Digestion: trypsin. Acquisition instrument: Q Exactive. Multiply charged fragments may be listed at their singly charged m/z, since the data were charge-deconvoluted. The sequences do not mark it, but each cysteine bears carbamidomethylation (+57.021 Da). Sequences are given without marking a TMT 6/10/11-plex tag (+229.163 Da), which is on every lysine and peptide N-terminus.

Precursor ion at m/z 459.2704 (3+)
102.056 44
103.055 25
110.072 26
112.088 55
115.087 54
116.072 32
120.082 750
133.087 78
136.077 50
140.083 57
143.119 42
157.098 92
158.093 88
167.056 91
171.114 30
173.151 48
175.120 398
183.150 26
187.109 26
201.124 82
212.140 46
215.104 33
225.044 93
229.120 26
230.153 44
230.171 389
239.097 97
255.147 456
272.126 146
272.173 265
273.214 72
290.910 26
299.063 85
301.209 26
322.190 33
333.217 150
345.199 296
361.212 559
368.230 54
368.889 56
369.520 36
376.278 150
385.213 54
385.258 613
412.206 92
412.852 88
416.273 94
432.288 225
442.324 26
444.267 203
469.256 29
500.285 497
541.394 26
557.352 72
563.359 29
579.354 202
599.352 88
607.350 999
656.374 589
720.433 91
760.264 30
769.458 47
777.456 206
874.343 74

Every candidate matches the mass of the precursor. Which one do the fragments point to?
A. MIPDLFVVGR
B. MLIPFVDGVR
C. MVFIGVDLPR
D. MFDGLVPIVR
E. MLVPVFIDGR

Candidate C. Tally of matched b and y ions: 2 for A, 2 for B, 11 for C, 2 for D and 2 for E.

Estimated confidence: 0.99
Ions assigned:
* 112.09 = Imm-R-NH3
* 120.08 = Imm-F
* 143.12 = IG-CO internal
* 157.10 = GV internal
* 158.09 = y1-NH3
* 171.11 = IG internal
* 175.12 = y1
* 187.11 = VD-CO internal
* 201.12 = DL-CO internal
* 215.10 = VD internal
* 229.12 = DL internal
* 230.17 = tag ion
* 255.15 = y2-NH3
* 272.13 = GVD internal
* 272.17 = y2
* 333.22 = a1
* 361.21 = b1
* 368.23 = y3-NH3
* 385.26 = y3
* 432.29 = a2
* 500.29 = y4
* 579.35 = a3
* 599.35 = y5
* 607.35 = b3
* 656.37 = y6
* 720.43 = b4
* 769.46 = y7
* 777.46 = b5